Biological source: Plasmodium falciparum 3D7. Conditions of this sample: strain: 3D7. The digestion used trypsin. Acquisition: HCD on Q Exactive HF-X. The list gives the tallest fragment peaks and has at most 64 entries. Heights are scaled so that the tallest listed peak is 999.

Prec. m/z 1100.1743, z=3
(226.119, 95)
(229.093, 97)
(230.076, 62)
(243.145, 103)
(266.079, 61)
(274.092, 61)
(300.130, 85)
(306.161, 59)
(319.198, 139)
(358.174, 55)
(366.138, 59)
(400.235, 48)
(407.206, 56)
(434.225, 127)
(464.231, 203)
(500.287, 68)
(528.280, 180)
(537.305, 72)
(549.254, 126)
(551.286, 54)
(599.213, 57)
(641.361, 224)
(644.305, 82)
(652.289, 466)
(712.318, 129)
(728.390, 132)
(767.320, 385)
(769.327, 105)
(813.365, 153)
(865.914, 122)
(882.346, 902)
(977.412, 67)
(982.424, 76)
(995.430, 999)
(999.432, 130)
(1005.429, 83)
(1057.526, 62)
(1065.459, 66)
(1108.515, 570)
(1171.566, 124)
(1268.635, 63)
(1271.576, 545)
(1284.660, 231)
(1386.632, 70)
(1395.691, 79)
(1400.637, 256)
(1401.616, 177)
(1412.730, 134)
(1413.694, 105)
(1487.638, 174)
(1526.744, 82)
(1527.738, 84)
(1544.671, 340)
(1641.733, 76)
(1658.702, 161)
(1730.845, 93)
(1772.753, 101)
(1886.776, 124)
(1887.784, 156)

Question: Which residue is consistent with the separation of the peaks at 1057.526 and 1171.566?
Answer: It works out to 114.040, which fits asparagine (N) (residue mass 114.043).

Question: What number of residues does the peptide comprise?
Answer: Residues: 30.

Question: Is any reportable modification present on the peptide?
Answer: No, there is none to report.

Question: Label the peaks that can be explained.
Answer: 306.161: y2 +MR | 407.206: y3 +T | 464.231: y4 +G | 652.289: y6 +GM | 767.320: y7 +D | 882.346: y8 +D | 995.430: y9 +I | 1108.515: y10 +L | 1271.576: y11 +Y | 1400.637: y12 +E | 1487.638: y13 +S | 1544.671: y14 +G | 1658.702: y15 +N | 1772.753: y16 +N | 1886.776: y17 +N | 243.145: b2 +NK | 358.174: b3 +D | 528.280: b5 +GI | 641.361: b6 +L | 728.390: b7 +S | 1057.526: b10 +SQN | 1171.566: b11 +N | 1284.660: b12 +L | 1412.730: b13 +Q | 1526.744: b14 +N | 977.412: y9-H2O | 999.432: y18-NH3^2+ | 226.119: b2-NH3 | 1395.691: b13-NH3 | 229.093: internal-NN | 1527.738: b14 isotope | 1887.784: y17 isotope

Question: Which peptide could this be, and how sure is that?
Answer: NKDGILSSQNNLQNNNGSEYLIDDGMGTMR - 99%

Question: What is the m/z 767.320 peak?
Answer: You are looking at y7 at m/z 767.320, which corresponds to the last 7 residues (DGMGTMR), charge 1+.

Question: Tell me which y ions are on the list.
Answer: y2, y3, y4, y6, y7, y8, y9, y10, y11, y12, y13, y14, y15, y16 and y17.

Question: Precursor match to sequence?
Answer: From the calculated m/z, 1100.1736, an error of +0.6 ppm follows.